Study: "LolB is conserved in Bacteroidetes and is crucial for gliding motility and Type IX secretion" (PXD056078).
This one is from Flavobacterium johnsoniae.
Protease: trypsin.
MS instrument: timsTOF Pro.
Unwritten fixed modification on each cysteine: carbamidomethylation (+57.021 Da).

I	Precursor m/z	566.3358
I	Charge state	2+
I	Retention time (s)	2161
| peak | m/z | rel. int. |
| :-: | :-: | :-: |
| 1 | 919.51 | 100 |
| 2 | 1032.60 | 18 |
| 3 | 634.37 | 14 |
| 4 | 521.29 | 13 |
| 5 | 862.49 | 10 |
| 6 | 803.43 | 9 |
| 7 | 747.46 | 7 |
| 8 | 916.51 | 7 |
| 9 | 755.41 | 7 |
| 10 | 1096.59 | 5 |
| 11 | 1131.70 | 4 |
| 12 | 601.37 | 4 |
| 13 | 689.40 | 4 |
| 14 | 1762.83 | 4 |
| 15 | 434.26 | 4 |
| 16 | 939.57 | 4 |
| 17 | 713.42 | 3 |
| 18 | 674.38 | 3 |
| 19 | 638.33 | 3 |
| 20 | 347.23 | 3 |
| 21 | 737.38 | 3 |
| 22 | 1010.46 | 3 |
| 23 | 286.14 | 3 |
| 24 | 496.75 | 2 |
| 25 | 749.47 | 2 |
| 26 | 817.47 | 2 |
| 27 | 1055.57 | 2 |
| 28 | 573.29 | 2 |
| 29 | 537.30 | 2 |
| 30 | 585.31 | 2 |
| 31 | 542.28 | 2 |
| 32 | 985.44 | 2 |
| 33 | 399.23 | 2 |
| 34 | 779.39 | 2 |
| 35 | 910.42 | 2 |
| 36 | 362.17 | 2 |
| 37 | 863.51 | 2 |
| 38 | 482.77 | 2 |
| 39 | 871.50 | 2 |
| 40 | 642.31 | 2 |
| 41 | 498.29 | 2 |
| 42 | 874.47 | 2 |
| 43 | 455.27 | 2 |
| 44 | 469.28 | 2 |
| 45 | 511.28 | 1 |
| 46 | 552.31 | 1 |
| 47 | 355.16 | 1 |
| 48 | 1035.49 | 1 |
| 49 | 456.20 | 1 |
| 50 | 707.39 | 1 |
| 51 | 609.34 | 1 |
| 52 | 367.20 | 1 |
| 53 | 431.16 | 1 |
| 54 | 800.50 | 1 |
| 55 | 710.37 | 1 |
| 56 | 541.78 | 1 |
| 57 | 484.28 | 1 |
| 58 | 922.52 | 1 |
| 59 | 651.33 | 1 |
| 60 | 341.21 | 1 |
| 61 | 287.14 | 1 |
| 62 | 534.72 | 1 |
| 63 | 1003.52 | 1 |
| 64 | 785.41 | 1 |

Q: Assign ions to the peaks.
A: 347.23 [y3], 434.26 [y4], 521.29 [y5], 634.37 [y6], 747.46 [y7], 862.49 [y8], 919.51 [y9], 1032.60 [y10], 498.29 [b5], 367.20 [b4-H2O], 286.14 [internal-IGD]

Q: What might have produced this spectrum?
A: VIGDLISSTVK 0.99

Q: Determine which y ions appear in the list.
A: y3, y4, y5, y6, y7, y8, y9 and y10.